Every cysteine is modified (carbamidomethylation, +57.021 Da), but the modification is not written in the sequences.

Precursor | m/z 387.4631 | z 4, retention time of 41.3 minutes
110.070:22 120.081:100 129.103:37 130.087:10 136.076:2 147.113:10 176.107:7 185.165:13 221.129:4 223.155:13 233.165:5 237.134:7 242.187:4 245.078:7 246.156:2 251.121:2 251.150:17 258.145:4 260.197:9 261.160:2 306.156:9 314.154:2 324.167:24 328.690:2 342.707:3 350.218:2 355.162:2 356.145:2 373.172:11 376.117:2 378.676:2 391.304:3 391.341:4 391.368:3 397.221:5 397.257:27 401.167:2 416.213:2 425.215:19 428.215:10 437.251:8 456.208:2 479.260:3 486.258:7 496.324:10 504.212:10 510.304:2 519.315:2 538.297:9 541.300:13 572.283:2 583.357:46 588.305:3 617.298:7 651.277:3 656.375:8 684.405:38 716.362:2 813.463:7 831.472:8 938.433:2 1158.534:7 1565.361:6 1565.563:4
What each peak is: 110.070 (immonium H), 120.081 (immonium F), 129.103 (y1-H2O), 130.087 (y1-NH3), 147.113 (y1), 185.165 (a2), 223.155 (HI-CO internal), 237.134 (VH internal), 242.187 (y2-H2O), 245.078 (ED internal), 251.150 (HI internal), 258.145 (KE internal), 260.197 (y2), 306.156 (SVH-H2O internal), 324.167 (SVH internal), 342.707 (y6++), 350.218 (VHI internal), 355.162 (KED-H2O internal), 373.172 (KED internal), 376.117 (EDM internal), 397.257 (y3), 425.215 (TSVH internal), 437.251 (SVHI internal), 486.258 (IKED internal), 496.324 (y4), 504.212 (KEDM internal), 583.357 (y5), 684.405 (y6), 716.362 (b6), 813.463 (y7-H2O), 831.472 (y7)
First choice: VIKEDMFTSVHIK (tentative, 50%) or VLKEDMFTSVHIK (tentative, 50%)
Mass alone cannot separate the I and L versions.

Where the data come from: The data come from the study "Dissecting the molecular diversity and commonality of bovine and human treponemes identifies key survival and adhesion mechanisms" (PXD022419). Sample conditions: organism: Treponema phagedenis; material: cell pellet. For digestion, trypsin was used. Data were collected on Q Exactive.